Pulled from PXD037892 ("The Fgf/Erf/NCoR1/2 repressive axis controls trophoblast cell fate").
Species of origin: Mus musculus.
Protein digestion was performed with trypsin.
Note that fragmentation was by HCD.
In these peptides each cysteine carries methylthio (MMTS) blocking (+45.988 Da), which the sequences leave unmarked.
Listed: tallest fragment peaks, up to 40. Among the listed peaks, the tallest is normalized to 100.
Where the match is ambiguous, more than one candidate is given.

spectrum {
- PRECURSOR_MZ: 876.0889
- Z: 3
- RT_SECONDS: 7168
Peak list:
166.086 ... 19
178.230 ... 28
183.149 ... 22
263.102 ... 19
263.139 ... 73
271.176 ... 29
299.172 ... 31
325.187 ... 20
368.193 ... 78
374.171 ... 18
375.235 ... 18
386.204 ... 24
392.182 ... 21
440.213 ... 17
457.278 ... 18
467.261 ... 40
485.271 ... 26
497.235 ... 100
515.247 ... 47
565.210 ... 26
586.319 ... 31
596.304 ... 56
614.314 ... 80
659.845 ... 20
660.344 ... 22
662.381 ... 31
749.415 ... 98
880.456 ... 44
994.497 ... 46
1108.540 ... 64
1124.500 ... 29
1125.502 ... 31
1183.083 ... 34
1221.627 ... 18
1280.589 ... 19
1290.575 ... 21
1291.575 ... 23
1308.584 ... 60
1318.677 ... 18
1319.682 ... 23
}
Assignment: FDGSETRPFSPSPLNNMSSTVTVR (90%)
Molecular formula: C112H176N32O39S
Backbone bonds with an ion: 10 of 23
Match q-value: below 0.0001
From protein: Telomere-associated protein RIF1 (Rif1, J7I1C3)
Order taken from the database: F1-D2, G3-S10, P11-S12, S19-V21, T22-R24
Peak identities: 375.235 (y3); 662.381 (y6); 749.415 (y7); 880.456 (y8); 994.497 (y9); 1108.540 (y10); 1221.627 (y11); 1318.677 (y12); 659.845 (y12++); 263.102 (b2); 1124.500 (b10); 1308.584 (b12); 457.278 (y4-NH3); 1290.575 (b12-H2O); 1280.589 (a12); 325.187 (PLN internal); 660.344 (y12++ iso1); 1125.502 (b10 iso1); 1291.575 (b12-H2O iso1); 1319.682 (y12 iso1)